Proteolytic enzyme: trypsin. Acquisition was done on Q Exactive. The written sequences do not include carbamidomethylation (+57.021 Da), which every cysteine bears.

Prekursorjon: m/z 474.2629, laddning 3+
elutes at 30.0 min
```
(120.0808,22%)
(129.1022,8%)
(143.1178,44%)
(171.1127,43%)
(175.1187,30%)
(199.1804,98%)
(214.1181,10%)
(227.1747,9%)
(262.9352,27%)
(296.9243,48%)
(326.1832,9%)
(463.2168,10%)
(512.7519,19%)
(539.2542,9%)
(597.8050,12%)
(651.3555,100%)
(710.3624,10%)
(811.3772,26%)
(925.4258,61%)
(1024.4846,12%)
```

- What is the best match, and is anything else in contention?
  1. LIGIVNCPELHR: almost certain

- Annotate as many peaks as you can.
  651.3555 (y5), 199.1804 (a2), 925.4258 (y7), 143.1178 (internal-IG-CO), 171.1127 (internal-IG), 175.1187 (y1), 811.3772 (y6), 512.7519 (y8^2), 597.8050 (y10^2), 1024.4846 (y8), 463.2168 (y7^2), 214.1181 (internal-VN), 227.1747 (b2), 326.1832 (y5^2)

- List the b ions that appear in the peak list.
  b2.

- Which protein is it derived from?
  HEAT repeat-containing protein (BN1205_037700, A0A0F7V611), residues 852 to 863.

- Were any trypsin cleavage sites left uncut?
  None present.

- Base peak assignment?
  The signal at m/z 651.3555 corresponds to y5, namely the last 5 residues (PELHR), charge 1+.